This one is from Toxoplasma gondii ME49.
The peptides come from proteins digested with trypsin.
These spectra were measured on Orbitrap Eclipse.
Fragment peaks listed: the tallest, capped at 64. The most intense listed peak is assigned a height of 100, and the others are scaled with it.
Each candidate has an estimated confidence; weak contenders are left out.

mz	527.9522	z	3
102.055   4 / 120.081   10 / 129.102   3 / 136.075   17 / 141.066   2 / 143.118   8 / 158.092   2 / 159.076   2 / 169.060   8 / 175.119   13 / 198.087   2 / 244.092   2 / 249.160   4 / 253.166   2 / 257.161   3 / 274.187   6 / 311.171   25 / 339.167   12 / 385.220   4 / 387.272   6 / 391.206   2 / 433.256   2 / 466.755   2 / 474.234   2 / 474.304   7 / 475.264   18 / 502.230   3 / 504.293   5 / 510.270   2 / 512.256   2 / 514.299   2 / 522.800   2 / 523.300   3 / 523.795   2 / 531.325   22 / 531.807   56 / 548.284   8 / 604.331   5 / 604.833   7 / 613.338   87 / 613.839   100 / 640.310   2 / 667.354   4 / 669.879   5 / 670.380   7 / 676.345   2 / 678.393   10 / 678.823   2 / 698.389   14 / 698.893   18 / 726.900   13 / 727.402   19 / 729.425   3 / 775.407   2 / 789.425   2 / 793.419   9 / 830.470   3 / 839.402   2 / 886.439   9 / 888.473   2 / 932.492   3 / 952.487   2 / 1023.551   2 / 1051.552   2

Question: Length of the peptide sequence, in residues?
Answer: It has 14 residues.

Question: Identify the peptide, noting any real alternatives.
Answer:
* EGGLYLRDFGSLVR (prob. 0.99)

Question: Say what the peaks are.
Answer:
102.055	a1
120.081	imm. F
136.075	imm. Y
158.092	y1-NH3
159.076	a2
169.060	b2-H2O
175.119	y1
244.092	b3
257.161	y2-NH3
274.187	y2
339.167	b4-H2O
385.220	internal LRD
387.272	y3
433.256	internal YLR
466.755	y8-NH3++
474.304	y4
475.264	y8++
502.230	b5-H2O
514.299	y5-NH3
522.800	y9-H2O++
531.325	y5
531.807	y9++
548.284	internal YLRD
604.331	y10-H2O++
613.338	y10++
613.839	y10++ isotope
669.879	y11++
670.380	y11++ isotope
678.393	y6
698.389	y12++
698.893	y12++ isotope
726.900	y13++
727.402	y13++ isotope
775.407	y7-H2O
789.425	b7
793.419	y7
886.439	b8-H2O
932.492	y8-NH3

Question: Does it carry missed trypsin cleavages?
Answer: 1; cleavage was missed after R7.

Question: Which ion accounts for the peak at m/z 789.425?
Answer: m/z 789.425 = b7; the first 7 residues (EGGLYLR), charge 1+.

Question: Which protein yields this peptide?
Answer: Rhoptry protein 4 (ROP4, Q5Y808), residues 426 to 439 (other genes whose proteins hold it: 18).

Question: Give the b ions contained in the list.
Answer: b3 and b7.